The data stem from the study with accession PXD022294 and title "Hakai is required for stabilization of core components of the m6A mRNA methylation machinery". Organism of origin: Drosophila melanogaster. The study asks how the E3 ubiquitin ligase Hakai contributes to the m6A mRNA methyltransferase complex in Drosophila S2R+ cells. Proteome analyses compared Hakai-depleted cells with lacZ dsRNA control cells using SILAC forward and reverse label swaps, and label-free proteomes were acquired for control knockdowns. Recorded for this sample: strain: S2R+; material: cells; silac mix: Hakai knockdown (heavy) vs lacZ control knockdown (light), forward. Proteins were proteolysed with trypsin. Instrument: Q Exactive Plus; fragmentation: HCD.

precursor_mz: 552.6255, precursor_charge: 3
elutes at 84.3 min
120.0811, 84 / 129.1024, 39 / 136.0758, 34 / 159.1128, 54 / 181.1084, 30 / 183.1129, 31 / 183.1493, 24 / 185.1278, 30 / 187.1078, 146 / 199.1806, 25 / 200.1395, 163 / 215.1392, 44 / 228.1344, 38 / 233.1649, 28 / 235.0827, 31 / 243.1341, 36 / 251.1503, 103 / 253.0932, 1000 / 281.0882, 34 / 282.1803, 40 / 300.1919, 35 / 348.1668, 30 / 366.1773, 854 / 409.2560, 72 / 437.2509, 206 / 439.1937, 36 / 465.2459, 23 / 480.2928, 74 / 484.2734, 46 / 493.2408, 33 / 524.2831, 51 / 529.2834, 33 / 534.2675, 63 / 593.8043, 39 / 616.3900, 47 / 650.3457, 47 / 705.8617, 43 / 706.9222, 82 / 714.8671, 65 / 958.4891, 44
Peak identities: y1+ +R[Label:13C(6)15N(4)] 185.1278; y2+ +P 282.1803; y5+ +PTK[Label:13C(6)15N(2)] 616.3900; y7+ +C[Nethylmaleimide]N 958.4891; y8++ +V 529.2834; y9++ +E 593.8043; y10++ +L 650.3457; y11++ +E 714.8671; b2+ +NI 228.1344; y11-H2O++ 705.8617; a2+ 200.1395
Top candidate: NIELEVC[Nethylmaleimide]NPTK[Label:13C(6)15N(2)]PR[Label:13C(6)15N(4)]
Est. probability: 90%
Molecular formula: C58[13C]12H116N14[15N]6O23S
Precursor mass error: +4.8 ppm
Intensity explained: 15%
Bonds covered: 8 of 12
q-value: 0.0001
Taxon: Drosophila melanogaster
Stretches of unproven order: N1-I2, C7-N8, P9-K11